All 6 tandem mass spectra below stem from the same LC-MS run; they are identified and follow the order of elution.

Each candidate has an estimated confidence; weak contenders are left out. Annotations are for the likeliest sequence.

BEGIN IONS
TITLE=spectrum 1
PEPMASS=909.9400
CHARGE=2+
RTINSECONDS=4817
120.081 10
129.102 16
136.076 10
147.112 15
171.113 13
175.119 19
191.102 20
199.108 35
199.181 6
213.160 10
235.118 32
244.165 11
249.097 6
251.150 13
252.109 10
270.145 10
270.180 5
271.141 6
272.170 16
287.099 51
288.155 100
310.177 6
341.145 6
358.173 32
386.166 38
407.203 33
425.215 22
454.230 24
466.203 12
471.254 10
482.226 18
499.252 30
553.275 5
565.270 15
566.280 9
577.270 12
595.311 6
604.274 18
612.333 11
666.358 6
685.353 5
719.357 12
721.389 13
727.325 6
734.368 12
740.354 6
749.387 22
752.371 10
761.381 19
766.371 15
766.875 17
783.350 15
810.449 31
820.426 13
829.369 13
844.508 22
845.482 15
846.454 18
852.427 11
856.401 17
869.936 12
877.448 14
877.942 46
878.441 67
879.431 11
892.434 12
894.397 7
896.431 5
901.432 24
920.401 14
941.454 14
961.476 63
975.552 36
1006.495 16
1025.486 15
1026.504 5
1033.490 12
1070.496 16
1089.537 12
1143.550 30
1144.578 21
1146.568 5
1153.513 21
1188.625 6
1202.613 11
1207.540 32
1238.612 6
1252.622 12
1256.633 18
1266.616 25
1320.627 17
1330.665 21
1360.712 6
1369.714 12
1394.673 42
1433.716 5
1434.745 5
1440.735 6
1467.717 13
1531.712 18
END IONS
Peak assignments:
171.113	internal-PT-CO
191.102	y(2)
199.108	internal-PT
213.160	internal-VL
235.118	internal-HP
251.150	internal-LH
270.145	y(3)-H2O
271.141	internal-GNV
287.099	b(3)
288.155	y(3)
358.173	a(4)
386.166	b(4)
407.203	y(4)-H2O
425.215	y(4)
471.254	a(5)
482.226	b(5)-NH3
499.252	b(5)
553.275	y(5)
577.270	b(10)++
595.311	b(6)-NH3
604.274	y(10)++
612.333	b(6)
666.358	y(6)
749.387	b(7)
766.371	b(13)++
766.875	b(13)++ M+1
820.426	y(15)-CH4SO++
852.427	y(15)++
856.401	b(15)-H2O++
877.448	y(8)-CH4SO
877.942	prec-CH4SO++
878.441	b(8)
901.432	prec-NH3++
941.454	y(8)
961.476	b(9)-CH4SO
1006.495	y(9)-CH4SO
1025.486	b(9)
1070.496	y(9)
1089.537	b(10)-CH4SO
1143.550	y(10)-CH4SO
1153.513	b(10)
1202.613	b(11)-CH4SO
1207.540	y(10)
1238.612	a(11)
1256.633	y(11)-CH4SO
1266.616	b(11)
1320.627	y(11)
1369.714	y(12)-CH4SO
1394.673	b(12)
1433.716	y(12)
1531.712	b(13)
Shortlist:
1. DGNVLLHEM[Oxidation]QIQHPTA, very high, 99%
Modified residues: oxidation on M9; Molecular formula: C77H123N23O26S; Calculated monoisotopic mass: 1817.8730 Da; Mass error: -4.2 ppm; Source protein: T-complex protein 1 subunit zeta (CCT6A, P40227); Residues the ladder does not order: G2-N3, T15-A16

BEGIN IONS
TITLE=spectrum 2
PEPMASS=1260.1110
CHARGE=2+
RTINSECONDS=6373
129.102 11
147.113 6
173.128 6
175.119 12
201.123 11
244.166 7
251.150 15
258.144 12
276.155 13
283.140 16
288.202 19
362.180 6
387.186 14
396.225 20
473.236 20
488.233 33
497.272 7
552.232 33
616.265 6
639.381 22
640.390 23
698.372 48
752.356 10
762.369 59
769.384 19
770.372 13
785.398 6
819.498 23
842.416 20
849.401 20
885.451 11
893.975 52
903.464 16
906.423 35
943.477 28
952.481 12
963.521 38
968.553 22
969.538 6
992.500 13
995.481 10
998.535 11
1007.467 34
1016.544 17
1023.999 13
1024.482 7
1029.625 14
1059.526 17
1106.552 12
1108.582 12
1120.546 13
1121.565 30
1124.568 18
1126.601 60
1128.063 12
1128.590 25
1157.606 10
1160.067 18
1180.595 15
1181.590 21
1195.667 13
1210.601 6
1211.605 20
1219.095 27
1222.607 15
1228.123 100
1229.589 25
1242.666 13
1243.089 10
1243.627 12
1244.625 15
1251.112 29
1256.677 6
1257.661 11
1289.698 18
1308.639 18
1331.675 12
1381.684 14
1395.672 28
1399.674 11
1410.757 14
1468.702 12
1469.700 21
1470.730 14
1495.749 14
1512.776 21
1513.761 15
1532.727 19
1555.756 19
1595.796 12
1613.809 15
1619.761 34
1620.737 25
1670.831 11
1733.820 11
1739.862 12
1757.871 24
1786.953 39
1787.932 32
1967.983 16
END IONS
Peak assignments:
129.102	y(1)-H2O
147.113	y(1)
173.128	a(2)
201.123	b(2)
258.144	y(2)-H2O
276.155	y(2)
387.186	y(3)-H2O
473.236	b(5)
488.233	y(4)-CH4SO
552.232	y(4)
616.265	internal-PIM[Oxidation]EE
698.372	y(6)-CH4SO
762.369	y(6)
769.384	b(9)-H2O
770.372	b(9)-NH3
785.398	y(7)-CH4SO
849.401	y(7)
906.423	y(8)
943.477	y(18)-NH3++
995.481	y(19)++
1007.467	y(9)
1023.999	y(20)++
1059.526	y(21)++
1106.552	b(12)-H2O
1120.546	y(10)
1124.568	b(12)
1128.063	y(23)-CH4SO++
1157.606	y(11)-CH4SO
1160.067	y(23)++
1211.605	b(13)
1228.123	prec-CH4SO++
1251.112	prec-H2O++
1308.639	y(12)
1331.675	y(13)-CH4SO
1381.684	b(15)-H2O
1395.672	y(13)
1399.674	b(15)
1495.749	b(16)-NH3
1512.776	b(16)
1532.727	y(14)
1555.756	y(15)-CH4SO
1595.796	b(17)-H2O
1613.809	b(17)
1619.761	y(15)
1670.831	b(18)
1739.862	b(19)-H2O
1757.871	b(19)
1967.983	b(21)
Shortlist:
1. SISNAGSGLLSHSSTLTGSPIM[Oxidation]EEK, very high, 99%
Modified residues: oxidation on M22; Molecular formula: C104H175N29O41S; Calculated monoisotopic mass: 2518.2221 Da; Mass error: -5.8 ppm; Source protein: Angiomotin (AMOT, Q4VCS5); Residues the ladder does not order: S1-I2, S3-N4, S7-L10, S14-T15, P20-I21, M22-E23

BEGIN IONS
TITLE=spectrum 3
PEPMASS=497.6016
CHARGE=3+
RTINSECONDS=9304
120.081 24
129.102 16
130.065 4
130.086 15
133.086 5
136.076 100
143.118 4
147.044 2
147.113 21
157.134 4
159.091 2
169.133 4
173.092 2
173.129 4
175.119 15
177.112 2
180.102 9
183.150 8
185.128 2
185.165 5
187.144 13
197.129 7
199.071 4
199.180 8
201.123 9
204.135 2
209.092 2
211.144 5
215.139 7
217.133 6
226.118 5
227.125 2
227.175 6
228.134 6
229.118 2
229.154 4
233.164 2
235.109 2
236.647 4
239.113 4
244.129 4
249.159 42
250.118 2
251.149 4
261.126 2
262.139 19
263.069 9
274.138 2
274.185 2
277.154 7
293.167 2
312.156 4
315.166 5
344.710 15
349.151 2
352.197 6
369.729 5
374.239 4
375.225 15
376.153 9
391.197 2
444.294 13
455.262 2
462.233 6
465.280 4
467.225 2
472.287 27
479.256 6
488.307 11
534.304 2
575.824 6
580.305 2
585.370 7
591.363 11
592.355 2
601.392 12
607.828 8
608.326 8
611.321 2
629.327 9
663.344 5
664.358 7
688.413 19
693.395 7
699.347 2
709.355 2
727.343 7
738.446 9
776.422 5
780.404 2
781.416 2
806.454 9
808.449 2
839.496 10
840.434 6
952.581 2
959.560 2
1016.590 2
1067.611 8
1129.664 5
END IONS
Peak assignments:
129.102	y(1)-H2O
130.086	y(1)-NH3
136.076	imm Y
147.113	y(1)
244.129	y(2)-H2O
249.159	a(2)
262.139	y(2)
277.154	b(2)
352.197	internal-LTH
369.729	y(6)++
375.225	y(3)
376.153	internal-LM[Oxidation]D
465.280	internal-LTHL
467.225	internal-DLTH
488.307	y(4)
534.304	y(9)++
575.824	y(10)-CH4SO++
601.392	y(5)
607.828	y(10)++
608.326	y(10)++ M+1
664.358	y(11)++
738.446	y(6)
839.496	y(7)
952.581	y(8)
1067.611	y(9)
Shortlist:
1. YLM[Oxidation]DLTHLILDK, very high, 99%
Modified residues: oxidation on M3; Molecular formula: C68H111N15O20S; Calculated monoisotopic mass: 1489.7851 Da; Mass error: -1.4 ppm; Source protein: Neuroguidin (NGDN, Q8NEJ9); Residues the ladder does not order: none

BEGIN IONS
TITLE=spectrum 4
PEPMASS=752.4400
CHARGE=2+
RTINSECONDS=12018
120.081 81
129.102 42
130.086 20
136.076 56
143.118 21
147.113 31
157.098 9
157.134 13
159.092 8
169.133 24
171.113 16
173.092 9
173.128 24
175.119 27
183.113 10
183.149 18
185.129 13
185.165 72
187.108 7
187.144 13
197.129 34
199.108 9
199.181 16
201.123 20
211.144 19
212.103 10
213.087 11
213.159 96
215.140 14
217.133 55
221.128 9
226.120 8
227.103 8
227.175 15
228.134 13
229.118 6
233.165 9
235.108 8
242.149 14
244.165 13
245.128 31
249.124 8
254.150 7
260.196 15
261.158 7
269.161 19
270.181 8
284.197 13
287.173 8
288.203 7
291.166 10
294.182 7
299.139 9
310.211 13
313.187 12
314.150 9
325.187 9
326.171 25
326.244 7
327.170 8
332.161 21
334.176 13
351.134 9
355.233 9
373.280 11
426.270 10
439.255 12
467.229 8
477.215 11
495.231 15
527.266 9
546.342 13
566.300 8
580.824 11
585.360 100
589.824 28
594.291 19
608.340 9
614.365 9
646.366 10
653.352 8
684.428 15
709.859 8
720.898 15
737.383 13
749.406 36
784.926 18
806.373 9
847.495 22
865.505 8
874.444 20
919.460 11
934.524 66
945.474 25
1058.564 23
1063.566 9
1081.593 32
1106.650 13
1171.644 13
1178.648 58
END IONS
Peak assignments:
120.081	imm F
129.102	y(1)-H2O
130.086	y(1)-NH3
136.076	imm Y
147.113	y(1)
185.165	a(2)
213.159	b(2)
260.196	y(2)
310.211	internal-VLP
314.150	internal-PFS-H2O
326.171	internal-PDI
326.244	b(3)
332.161	internal-PFS
373.280	y(3)
439.255	internal-PDIL
580.824	y(10)-H2O++
585.360	y(5)
589.824	y(10)++
594.291	internal-PFSYV
646.366	y(11)++
684.428	y(6)
847.495	y(7)
934.524	y(8)
1081.593	y(9)
1178.648	y(10)
Shortlist:
1. LVLPFSYVPDILK, very high, 99%
Modified residues: none; Molecular formula: C75H118N14O18; Calculated monoisotopic mass: 1502.8749 Da; Mass error: -6.3 ppm; Source protein: WD repeat-containing protein 3 (WDR3, Q9UNX4); Residues the ladder does not order: L1-V2, P9-D10

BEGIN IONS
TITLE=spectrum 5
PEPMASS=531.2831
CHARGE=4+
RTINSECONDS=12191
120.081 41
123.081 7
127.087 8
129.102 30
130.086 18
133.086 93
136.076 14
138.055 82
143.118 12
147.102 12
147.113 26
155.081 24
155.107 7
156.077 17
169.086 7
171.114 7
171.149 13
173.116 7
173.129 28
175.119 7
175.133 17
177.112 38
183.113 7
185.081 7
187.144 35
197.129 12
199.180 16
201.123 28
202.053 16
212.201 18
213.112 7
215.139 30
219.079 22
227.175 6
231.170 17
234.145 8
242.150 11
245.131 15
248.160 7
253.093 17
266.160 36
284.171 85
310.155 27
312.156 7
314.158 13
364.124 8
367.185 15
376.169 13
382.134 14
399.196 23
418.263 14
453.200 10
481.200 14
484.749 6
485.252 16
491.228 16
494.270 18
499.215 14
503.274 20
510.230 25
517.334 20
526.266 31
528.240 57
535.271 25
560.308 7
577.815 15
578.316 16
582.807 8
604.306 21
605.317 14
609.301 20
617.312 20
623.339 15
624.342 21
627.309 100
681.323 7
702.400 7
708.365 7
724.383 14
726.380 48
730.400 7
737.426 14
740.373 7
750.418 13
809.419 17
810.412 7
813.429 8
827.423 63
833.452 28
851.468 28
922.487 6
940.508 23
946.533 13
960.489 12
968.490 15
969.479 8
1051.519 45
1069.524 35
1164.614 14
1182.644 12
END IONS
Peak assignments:
129.102	y(1)-H2O
130.086	y(1)-NH3
147.113	y(1)
155.081	b(2)-CH4SO
219.079	b(2)
266.160	y(2)-H2O
284.171	y(2)
314.158	y(5)++
364.124	internal-EDH-H2O
382.134	internal-EDH
399.196	y(3)
481.200	internal-VEDH
484.749	b(9)++
510.230	y(4)-H2O
526.266	b(10)-H2O++
528.240	y(4)
535.271	b(10)++
577.815	y(10)++
578.316	y(10)++ M+1
582.807	b(11)-H2O++
609.301	y(5)-H2O
627.309	y(5)
708.365	y(6)-H2O
726.380	y(6)
740.373	b(7)
809.419	y(7)-H2O
810.412	y(7)-NH3
827.423	y(7)
922.487	y(8)-H2O
940.508	y(8)
968.490	b(9)
1051.519	b(10)-H2O
1069.524	b(10)
1164.614	b(11)-H2O
Shortlist:
1. AM[Oxidation]GILHTIDTILTVVEDHK, very high, 99%
Modified residues: oxidation on M2; Molecular formula: C93H156N24O30S; Calculated monoisotopic mass: 2121.1140 Da; Mass error: -5.0 ppm; Source protein: Importin-8 (IPO8, O15397); Residues the ladder does not order: A1-M2, G3-T7, I8-D9

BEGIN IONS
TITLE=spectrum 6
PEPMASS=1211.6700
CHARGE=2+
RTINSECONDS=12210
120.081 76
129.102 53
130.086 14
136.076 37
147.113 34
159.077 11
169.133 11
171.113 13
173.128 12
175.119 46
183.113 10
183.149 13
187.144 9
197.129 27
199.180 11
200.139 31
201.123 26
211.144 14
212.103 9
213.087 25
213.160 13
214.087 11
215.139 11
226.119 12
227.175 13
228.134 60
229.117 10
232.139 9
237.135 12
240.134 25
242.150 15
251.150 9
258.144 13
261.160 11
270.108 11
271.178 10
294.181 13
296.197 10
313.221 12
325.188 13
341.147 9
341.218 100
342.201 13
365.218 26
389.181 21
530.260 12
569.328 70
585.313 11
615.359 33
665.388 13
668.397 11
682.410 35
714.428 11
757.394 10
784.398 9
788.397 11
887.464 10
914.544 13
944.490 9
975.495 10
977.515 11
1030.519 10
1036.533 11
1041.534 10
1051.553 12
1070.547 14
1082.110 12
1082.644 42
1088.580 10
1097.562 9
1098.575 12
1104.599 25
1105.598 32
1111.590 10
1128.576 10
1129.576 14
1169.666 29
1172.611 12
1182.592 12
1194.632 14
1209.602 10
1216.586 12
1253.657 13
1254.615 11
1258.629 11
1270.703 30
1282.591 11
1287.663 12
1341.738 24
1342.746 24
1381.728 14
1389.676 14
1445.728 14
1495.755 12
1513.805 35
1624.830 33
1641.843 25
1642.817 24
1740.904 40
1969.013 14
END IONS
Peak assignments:
120.081	imm F
129.102	y(1)-H2O
130.086	y(1)-NH3
147.113	y(1)
159.077	internal-AS
173.128	internal-SL-CO
183.113	internal-SL-H2O
199.180	internal-LL-CO
200.139	a(2)
201.123	internal-SL
213.160	internal-IV
227.175	internal-LL
228.134	b(2)
229.117	internal-LD
237.135	internal-VH
251.150	internal-HL
294.181	y(2)
313.221	a(3)
341.218	b(3)
342.201	internal-LLD
365.218	y(3)
569.328	b(5)
615.359	y(5)
665.388	b(6)-NH3
682.410	b(6)
714.428	y(6)
757.394	y(14)++
914.544	y(8)
1082.644	y(10)
1169.666	y(11)
1253.657	b(11)
1270.703	y(12)
1381.728	y(13)-NH3
1513.805	y(14)
1624.830	y(15)-NH3
1641.843	y(15)
1740.904	y(16)
1969.013	y(18)
Shortlist:
1. NLLLDIVQDQTSPASLVHLAFK, very high, 99%
Modified residues: none; Molecular formula: C110H180N28O33; Calculated monoisotopic mass: 2421.3268 Da; Mass error: -0.5 ppm; Source protein: Tubulin-specific chaperone D (TBCD, Q9BTW9); Residues the ladder does not order: N1-L2, D9-Q10, P13-A14, S15-L16, H18-L19

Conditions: Taxonomy: Homo sapiens. Experimental condition: run type: fraction series; strain: HEK293; material: cells; dose: 250 µg peptide; fraction: 04. Which fragmentation method? HCD.